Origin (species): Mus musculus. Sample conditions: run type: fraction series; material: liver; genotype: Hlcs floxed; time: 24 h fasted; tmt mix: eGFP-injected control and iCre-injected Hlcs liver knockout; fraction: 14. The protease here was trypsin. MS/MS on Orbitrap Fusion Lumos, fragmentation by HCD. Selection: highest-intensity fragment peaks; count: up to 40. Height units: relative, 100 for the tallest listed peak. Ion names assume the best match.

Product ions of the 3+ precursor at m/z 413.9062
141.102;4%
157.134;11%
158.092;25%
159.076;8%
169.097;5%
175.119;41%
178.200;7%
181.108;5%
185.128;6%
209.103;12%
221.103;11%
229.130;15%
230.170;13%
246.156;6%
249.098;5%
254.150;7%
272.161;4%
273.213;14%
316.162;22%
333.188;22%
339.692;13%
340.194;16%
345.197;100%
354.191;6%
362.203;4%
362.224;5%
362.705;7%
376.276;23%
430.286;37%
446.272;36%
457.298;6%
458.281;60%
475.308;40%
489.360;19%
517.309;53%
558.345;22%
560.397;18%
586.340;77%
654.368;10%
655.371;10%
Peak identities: 175.119 [y1 +R] | 246.156 [y2 +A] | 333.188 [y3 +S] | 446.272 [y4 +I] | 517.309 [y5 +A] | 654.368 [y6 +H] | 345.197 [b1 +(tmt)-D] | 458.281 [b2 +I] | 586.340 [b3 +Q] | 362.203 [b4(2+) +H] | 158.092 [y1-NH3] | 229.130 [y2-NH3] | 316.162 [y3-NH3] | 430.286 [a2] | 558.345 [a3] | 157.134 [internal AI-CO] | 159.076 [internal SA] | 181.108 [internal HA-CO] | 185.128 [internal AI] | 209.103 [internal HA] | 254.150 [internal AIS-H2O] | 272.161 [internal AIS] | 230.170 [cleaved tag]
Proposed sequence: (tmt)-DIQHAISAR
Match confidence: confident, 99%
PTMs: a TMT 6/10/11-plex tag on the N-terminus
Chemical formula: C50[13C]4H91N16[15N]O16
Calculated monoisotopic mass: 1238.6934 Da
Precursor error: +2.7 ppm
Intensity explained: 74%
Bonds covered: 8 of 8
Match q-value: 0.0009
Protein match: Estradiol 17-beta-dehydrogenase 2 (Hsd17b2, P51658)
Residues: 325-333
Measured neutral mass: 1238.697 Da
Order not shown by the fragments: none